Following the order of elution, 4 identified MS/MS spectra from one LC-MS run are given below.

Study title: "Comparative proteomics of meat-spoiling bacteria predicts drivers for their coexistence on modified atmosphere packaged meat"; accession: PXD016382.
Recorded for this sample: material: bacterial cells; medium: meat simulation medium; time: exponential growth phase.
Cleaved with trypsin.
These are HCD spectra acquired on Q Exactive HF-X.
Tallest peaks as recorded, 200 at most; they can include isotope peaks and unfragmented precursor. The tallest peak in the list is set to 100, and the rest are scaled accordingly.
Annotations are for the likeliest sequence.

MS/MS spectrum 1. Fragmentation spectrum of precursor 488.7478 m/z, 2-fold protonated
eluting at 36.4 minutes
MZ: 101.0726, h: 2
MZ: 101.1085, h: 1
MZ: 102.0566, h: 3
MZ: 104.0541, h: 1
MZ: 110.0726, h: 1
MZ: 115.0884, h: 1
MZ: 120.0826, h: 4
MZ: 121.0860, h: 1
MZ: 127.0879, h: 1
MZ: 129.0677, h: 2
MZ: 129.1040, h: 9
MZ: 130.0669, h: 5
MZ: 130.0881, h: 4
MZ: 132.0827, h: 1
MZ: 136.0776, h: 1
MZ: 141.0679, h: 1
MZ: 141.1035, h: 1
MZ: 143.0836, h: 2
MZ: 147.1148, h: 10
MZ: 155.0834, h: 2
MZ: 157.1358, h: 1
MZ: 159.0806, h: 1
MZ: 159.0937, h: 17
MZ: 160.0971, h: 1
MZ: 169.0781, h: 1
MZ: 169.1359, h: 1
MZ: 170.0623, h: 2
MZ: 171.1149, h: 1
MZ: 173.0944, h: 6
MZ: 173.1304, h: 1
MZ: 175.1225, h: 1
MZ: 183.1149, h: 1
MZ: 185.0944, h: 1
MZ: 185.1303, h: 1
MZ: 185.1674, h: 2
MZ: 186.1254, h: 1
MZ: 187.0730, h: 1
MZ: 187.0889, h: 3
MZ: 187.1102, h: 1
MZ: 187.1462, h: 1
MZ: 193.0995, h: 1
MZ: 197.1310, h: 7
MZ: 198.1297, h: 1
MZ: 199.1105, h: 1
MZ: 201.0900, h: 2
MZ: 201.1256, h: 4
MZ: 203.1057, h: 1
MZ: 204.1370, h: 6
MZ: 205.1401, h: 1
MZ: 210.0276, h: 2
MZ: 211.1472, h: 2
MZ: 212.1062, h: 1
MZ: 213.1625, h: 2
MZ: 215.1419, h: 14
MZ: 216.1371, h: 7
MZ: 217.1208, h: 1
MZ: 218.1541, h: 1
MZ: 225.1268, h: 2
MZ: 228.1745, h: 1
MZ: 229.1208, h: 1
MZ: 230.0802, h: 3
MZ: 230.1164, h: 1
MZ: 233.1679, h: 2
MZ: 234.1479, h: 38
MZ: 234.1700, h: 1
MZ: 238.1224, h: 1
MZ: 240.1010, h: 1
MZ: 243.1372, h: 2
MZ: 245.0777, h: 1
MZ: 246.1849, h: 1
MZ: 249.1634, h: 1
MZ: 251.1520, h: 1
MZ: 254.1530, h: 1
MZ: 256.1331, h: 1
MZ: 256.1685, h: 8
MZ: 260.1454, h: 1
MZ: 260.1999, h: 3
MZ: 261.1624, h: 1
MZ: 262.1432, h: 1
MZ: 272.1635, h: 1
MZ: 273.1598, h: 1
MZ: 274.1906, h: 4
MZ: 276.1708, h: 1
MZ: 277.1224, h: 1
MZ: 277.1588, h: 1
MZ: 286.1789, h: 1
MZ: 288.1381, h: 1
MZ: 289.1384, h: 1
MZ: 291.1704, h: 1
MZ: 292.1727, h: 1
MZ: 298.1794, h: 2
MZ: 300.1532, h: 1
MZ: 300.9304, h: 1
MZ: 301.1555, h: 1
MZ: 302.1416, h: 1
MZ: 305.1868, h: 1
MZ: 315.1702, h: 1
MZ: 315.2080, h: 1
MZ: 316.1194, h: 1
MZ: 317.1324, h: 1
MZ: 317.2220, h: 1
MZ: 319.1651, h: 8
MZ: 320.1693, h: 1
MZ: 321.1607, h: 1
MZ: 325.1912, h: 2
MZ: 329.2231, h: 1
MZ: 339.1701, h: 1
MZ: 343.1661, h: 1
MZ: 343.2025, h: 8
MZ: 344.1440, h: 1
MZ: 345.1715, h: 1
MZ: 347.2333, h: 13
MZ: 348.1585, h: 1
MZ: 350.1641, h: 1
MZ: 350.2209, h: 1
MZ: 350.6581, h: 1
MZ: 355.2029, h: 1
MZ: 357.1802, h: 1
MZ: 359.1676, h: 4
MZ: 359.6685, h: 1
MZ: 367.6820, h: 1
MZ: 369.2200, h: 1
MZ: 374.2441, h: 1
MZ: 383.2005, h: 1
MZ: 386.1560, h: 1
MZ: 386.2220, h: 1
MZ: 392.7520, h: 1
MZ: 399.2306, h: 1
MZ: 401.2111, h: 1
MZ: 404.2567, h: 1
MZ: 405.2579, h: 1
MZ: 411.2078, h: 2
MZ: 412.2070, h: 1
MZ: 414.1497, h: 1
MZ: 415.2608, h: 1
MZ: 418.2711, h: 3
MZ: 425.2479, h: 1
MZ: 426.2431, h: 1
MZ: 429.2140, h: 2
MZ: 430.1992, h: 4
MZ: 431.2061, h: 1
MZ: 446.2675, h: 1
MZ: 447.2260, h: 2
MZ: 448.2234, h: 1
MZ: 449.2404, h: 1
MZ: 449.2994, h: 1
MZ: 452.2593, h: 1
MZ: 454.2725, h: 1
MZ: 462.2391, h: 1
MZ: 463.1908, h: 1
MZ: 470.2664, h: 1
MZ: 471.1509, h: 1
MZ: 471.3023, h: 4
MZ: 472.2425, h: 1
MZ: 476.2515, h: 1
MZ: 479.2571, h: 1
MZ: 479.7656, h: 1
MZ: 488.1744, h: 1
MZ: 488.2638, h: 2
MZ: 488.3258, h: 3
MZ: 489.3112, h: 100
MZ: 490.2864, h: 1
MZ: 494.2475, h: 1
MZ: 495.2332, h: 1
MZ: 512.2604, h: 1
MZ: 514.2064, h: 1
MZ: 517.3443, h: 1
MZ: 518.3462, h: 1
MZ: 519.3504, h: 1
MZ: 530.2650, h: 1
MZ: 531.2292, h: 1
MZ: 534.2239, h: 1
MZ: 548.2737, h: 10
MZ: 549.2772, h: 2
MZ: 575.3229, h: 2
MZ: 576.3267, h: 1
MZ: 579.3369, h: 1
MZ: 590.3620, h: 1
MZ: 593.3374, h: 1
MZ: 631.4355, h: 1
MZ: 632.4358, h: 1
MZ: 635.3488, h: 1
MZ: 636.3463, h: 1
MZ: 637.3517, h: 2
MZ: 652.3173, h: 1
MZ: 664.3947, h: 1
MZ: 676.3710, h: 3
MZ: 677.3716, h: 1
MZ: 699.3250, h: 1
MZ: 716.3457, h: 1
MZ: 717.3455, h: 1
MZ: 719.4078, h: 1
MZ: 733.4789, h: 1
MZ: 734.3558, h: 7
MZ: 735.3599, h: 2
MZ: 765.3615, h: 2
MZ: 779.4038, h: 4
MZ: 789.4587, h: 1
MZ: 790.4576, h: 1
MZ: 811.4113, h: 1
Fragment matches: 147.1148 (y1+) | 204.1370 (y2+) | 319.1651 (y3+) | 447.2260 (y4+) | 548.2737 (y5+) | 734.3558 (y6+) | 367.6820 (y6++) | 243.1372 (b2+) | 429.2140 (b3+) | 530.2650 (b4+) | 129.1040 (y1-H2O+) | 130.0881 (y1-NH3+) | 186.1254 (y2-H2O+) | 187.1102 (y2-NH3+) | 301.1555 (y3-H2O+) | 302.1416 (y3-NH3+) | 430.1992 (y4-NH3+) | 716.3457 (y6-H2O+) | 359.1676 (y6-NH3++) | 225.1268 (b2-H2O+) | 411.2078 (b3-H2O+) | 512.2604 (b4-H2O+) | 102.0566 (a1+) | 215.1419 (a2+) | 531.2292 (internal-WTQN[+0.9840]) | 101.0726 (Imm-Q) | 101.1085 (Imm-K) | 159.0937 (Imm-W) | 160.0971 (Imm-W isotope) | 205.1401 (y2+ isotope) | 320.1693 (y3+ isotope) | 359.6685 (y6-NH3++ isotope) | 412.2070 (b3-H2O+ isotope) | 431.2061 (y4-NH3+ isotope) | 549.2772 (y5+ isotope) | 717.3455 (y6-H2O+ isotope) | 735.3599 (y6+ isotope)
Plausible peptides:
1) ELWTQN[+0.9840]GK (confidence 0.99)

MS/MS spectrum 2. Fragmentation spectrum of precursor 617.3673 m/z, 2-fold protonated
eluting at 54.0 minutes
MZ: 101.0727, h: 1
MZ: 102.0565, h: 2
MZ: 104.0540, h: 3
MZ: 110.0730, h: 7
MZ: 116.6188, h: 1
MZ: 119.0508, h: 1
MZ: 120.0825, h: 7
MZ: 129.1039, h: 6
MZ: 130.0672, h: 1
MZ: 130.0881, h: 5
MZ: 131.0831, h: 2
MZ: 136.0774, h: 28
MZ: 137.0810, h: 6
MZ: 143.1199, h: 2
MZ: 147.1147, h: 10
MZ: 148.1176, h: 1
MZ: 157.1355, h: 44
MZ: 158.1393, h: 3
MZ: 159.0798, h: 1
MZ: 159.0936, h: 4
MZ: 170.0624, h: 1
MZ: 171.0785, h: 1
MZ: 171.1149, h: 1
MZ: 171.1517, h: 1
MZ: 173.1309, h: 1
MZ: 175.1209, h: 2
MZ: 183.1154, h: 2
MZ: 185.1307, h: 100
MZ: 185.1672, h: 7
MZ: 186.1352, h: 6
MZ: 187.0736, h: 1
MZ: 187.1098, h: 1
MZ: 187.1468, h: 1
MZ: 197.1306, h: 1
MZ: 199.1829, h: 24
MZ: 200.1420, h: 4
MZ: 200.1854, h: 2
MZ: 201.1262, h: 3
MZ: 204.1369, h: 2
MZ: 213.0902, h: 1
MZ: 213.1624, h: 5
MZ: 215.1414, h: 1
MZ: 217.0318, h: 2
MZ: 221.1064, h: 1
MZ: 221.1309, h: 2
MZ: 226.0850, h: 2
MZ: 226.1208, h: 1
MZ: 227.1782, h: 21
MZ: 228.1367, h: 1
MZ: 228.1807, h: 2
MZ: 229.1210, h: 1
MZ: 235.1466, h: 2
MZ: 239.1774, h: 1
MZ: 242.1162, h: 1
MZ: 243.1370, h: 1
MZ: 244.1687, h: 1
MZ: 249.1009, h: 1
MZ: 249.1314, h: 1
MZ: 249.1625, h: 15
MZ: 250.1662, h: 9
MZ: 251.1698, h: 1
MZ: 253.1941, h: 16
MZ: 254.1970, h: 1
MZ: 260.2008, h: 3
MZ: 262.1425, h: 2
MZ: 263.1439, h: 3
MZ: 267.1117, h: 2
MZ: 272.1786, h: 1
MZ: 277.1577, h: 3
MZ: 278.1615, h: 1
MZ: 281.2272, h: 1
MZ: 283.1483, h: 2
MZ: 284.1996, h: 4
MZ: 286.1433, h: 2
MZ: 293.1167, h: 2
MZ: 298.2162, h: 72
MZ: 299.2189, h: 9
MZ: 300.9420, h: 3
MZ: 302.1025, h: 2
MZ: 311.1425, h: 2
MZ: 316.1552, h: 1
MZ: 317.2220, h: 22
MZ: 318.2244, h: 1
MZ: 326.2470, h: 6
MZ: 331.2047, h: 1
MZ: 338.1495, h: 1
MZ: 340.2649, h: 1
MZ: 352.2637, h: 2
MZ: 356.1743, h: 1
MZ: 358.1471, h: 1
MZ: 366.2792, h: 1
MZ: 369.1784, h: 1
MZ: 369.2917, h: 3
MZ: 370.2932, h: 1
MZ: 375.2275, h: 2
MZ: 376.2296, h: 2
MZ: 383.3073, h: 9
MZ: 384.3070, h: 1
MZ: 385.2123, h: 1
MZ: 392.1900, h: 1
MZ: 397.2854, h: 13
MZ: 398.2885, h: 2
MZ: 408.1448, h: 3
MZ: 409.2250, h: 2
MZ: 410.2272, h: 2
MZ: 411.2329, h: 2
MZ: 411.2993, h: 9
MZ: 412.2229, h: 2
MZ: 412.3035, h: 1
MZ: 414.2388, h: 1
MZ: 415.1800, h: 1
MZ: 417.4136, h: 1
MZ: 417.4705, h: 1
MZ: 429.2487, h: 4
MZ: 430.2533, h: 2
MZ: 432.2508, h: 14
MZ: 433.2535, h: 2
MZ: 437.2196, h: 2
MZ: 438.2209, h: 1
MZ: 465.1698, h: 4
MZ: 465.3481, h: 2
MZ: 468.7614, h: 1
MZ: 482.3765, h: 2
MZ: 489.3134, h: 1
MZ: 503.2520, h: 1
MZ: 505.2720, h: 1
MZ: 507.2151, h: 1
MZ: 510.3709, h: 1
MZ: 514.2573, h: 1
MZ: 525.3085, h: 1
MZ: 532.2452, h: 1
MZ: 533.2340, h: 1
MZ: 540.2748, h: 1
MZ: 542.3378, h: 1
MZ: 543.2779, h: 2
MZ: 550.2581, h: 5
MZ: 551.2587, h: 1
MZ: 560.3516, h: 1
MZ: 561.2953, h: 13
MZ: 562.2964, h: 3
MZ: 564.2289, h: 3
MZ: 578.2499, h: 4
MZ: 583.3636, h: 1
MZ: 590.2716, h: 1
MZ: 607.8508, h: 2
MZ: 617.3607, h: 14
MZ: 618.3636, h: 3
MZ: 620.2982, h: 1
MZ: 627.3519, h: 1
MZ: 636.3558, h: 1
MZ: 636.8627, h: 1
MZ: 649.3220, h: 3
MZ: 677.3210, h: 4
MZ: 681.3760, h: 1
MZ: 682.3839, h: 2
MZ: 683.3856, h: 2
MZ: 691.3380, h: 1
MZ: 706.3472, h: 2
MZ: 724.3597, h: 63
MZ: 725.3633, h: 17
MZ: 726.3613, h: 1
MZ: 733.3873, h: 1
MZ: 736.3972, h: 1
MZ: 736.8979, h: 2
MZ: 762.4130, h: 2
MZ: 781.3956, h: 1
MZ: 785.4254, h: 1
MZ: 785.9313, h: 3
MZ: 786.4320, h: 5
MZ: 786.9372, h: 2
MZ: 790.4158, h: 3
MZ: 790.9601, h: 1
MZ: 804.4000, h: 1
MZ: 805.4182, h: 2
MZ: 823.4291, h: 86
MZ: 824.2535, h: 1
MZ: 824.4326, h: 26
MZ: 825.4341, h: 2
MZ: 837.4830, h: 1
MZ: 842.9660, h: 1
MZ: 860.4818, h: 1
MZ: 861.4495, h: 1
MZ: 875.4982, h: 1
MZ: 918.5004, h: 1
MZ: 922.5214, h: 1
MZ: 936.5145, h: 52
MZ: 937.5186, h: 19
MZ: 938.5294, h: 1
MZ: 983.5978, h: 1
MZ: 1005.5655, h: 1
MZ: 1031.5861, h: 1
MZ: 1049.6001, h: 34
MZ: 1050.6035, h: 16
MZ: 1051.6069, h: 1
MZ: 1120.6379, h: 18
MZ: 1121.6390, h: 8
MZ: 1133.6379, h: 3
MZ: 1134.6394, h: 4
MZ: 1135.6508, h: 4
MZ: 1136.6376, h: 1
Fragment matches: 147.1147 (y1+) | 260.2008 (y2+) | 317.2220 (y3+) | 432.2508 (y4+) | 561.2953 (y5+) | 724.3597 (y6+) | 823.4291 (y7+) | 412.2229 (y7++) | 936.5145 (y8+) | 468.7614 (y8++) | 1049.6001 (y9+) | 525.3085 (y9++) | 1120.6379 (y10+) | 185.1307 (b2+) | 298.2162 (b3+) | 411.2993 (b4+) | 510.3709 (b5+) | 129.1039 (y1-H2O+) | 130.0881 (y1-NH3+) | 414.2388 (y4-H2O+) | 543.2779 (y5-H2O+) | 706.3472 (y6-H2O+) | 805.4182 (y7-H2O+) | 918.5004 (y8-H2O+) | 1031.5861 (y9-H2O+) | 157.1355 (a2+) | 383.3073 (a4+) | 482.3765 (a5+) | 143.1199 (internal-GI-CO) | 171.1149 (internal-GI) | 185.1672 (internal-LV-CO) | 199.1829 (internal-LL-CO) | 213.1624 (internal-LV) | 227.1782 (internal-LL) | 235.1466 (internal-VY-CO) | 263.1439 (internal-VY) | 286.1433 (internal-DGI) | 293.1167 (internal-YE) | 302.1025 (internal-EDG) | 326.2470 (internal-LLV) | 376.2296 (internal-LVY) | 397.2854 (internal-ALLV) | 408.1448 (internal-YED) | 465.1698 (internal-YEDG) | 489.3134 (internal-LLVY) | 505.2720 (internal-LVYE) | 507.2151 (internal-VYED) | 102.0565 (Imm-E) | 136.0774 (Imm-Y) | 137.0810 (Imm-Y isotope) | 148.1176 (y1+ isotope) | 158.1393 (a2+ isotope) | 186.1352 (b2+ isotope) | 200.1854 (internal-LL-CO isotope) | 228.1807 (internal-LL isotope) | 299.2189 (b3+ isotope) | 318.2244 (y3+ isotope) | 384.3070 (a4+ isotope) | 398.2885 (internal-ALLV isotope) | 412.3035 (b4+ isotope) | 433.2535 (y4+ isotope) | 562.2964 (y5+ isotope) | 725.3633 (y6+ isotope) | 726.3613 (y6+ 2nd isotope) | 824.4326 (y7+ isotope) | 825.4341 (y7+ 2nd isotope) | 937.5186 (y8+ isotope) | 938.5294 (y8+ 2nd isotope) | 1050.6035 (y9+ isotope) | 1051.6069 (y9+ 2nd isotope) | 1121.6390 (y10+ isotope)
Plausible peptides:
1) IALLVYEDGIK (confidence 0.99)

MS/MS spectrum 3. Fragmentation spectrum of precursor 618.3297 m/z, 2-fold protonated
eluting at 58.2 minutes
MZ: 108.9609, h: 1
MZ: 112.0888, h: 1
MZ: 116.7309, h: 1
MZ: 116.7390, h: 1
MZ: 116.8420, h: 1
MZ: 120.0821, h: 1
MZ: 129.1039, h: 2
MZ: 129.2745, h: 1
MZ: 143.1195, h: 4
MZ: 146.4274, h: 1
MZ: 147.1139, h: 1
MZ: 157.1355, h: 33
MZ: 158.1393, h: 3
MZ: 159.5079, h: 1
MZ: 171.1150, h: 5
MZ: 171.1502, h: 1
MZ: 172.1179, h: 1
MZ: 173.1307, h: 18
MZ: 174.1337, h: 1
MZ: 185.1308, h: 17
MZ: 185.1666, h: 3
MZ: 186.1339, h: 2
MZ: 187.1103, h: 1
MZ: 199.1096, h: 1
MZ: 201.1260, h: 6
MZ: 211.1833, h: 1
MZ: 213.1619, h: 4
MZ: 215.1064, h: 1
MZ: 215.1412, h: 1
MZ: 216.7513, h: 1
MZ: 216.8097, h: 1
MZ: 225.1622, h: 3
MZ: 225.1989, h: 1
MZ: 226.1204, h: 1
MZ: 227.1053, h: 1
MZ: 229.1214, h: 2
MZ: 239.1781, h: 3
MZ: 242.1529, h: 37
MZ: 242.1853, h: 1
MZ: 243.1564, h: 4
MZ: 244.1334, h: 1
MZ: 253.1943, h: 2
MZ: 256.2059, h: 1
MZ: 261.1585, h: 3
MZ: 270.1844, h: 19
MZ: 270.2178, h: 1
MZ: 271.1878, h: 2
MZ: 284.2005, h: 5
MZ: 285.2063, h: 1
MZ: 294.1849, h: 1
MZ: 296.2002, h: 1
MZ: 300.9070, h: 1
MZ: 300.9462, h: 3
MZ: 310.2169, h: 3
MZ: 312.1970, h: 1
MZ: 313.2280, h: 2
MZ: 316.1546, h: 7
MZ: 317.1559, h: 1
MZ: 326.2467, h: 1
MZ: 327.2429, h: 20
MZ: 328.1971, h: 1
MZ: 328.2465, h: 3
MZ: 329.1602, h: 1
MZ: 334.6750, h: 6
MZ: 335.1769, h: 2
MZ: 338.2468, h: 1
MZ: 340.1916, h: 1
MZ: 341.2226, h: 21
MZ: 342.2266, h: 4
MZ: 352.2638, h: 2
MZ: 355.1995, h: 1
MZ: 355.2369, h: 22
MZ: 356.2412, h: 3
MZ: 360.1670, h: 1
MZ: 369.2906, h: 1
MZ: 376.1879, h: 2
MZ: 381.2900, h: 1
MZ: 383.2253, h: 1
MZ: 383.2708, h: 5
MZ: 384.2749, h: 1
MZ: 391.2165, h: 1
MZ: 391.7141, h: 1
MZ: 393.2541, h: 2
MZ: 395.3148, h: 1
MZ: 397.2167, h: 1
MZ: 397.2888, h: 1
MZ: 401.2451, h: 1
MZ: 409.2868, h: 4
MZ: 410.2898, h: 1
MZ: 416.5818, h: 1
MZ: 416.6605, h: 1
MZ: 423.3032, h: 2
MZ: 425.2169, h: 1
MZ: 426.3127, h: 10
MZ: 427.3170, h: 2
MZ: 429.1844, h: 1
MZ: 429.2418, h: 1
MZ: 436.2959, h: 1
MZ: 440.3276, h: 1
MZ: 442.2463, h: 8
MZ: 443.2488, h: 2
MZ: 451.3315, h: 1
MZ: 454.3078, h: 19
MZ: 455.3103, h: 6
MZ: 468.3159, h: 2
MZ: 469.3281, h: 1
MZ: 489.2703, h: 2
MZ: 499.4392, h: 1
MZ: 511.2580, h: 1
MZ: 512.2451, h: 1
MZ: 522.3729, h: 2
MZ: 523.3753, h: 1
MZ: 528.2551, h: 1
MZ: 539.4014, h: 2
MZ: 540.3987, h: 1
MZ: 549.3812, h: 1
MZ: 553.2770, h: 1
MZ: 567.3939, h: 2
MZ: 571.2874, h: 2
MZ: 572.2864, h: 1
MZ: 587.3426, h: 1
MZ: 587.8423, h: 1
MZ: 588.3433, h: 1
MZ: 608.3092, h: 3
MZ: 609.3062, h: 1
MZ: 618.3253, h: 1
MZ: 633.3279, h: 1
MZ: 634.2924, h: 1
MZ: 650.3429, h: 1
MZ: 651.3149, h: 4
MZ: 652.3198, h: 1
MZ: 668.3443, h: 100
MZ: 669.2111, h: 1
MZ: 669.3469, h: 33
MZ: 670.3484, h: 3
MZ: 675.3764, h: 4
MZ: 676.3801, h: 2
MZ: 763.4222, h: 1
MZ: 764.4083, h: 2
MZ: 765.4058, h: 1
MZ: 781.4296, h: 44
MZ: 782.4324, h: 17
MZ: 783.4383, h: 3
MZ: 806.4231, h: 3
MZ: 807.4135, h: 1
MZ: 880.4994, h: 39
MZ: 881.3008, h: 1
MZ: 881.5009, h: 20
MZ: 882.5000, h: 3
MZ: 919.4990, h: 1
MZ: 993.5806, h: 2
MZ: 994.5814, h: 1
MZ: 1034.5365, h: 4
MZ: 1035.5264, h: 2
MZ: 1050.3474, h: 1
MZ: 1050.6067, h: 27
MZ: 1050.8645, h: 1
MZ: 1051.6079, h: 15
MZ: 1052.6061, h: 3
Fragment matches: 147.1139 (y1+) | 261.1585 (y2+) | 376.1879 (y3+) | 489.2703 (y4+) | 588.3433 (y5+) | 675.3764 (y6+) | 806.4231 (y7+) | 919.4990 (y8+) | 1034.5365 (y9+) | 201.1260 (b2+) | 316.1546 (b3+) | 429.2418 (b4+) | 129.1039 (y1-H2O+) | 244.1334 (y2-NH3+) | 173.1307 (a2+) | 401.2451 (a4+) | 174.1337 (a2+ isotope) | 317.1559 (b3+ isotope) | 676.3801 (y6+ isotope)
Plausible peptides:
1) SIDLMSVLDNK as its M+1 isotope (confidence 0.90)

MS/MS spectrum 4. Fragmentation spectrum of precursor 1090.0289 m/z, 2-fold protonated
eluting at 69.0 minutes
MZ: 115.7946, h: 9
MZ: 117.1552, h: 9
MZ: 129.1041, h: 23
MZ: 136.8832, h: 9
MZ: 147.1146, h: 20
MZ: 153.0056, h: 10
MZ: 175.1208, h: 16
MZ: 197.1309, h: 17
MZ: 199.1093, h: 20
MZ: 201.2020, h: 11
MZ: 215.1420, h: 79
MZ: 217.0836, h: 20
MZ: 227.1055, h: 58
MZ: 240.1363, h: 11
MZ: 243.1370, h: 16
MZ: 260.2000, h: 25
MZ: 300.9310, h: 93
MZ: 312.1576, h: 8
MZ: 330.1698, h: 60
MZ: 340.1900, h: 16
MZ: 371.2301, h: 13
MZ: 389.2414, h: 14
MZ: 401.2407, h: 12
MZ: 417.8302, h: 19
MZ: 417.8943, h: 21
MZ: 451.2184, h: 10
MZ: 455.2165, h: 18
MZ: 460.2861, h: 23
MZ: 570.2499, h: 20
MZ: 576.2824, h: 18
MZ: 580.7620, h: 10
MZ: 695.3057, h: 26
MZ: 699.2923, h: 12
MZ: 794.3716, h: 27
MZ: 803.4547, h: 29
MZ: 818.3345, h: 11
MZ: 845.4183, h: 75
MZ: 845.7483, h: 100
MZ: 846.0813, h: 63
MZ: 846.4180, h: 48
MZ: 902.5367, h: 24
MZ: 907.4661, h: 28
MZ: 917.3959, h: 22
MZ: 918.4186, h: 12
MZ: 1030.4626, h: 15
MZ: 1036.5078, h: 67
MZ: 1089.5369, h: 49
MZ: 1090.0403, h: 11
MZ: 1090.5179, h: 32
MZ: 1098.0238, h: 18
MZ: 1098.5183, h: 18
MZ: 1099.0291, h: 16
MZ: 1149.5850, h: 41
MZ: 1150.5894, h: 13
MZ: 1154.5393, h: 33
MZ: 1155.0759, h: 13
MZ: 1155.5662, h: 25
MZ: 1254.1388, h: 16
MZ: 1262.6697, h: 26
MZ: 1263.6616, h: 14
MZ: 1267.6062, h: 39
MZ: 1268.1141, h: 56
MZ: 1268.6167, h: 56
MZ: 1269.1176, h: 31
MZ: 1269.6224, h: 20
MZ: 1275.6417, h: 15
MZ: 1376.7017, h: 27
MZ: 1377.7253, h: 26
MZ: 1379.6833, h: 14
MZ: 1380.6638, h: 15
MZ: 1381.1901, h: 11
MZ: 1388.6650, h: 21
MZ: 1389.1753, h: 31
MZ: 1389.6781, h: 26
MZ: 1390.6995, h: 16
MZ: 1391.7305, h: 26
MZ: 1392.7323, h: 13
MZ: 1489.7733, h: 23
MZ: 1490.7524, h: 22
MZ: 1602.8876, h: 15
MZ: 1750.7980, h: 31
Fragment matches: 175.1208 (y1+) | 695.3057 (y5+) | 794.3716 (y6+) | 907.4661 (y7+) | 1036.5078 (y8+) | 1149.5850 (y9+) | 1262.6697 (y10+) | 1391.7305 (y11+) | 1750.7980 (y14+) | 217.0836 (b2+) | 330.1698 (b3+) | 917.3959 (b8+) | 1030.4626 (b9+) | 312.1576 (b3-H2O+) | 1150.5894 (y9+ isotope) | 1392.7323 (y11+ isotope)
Plausible peptides:
1) TDLVDDEELIELVEM[+31.9898]EVR (confidence 0.85)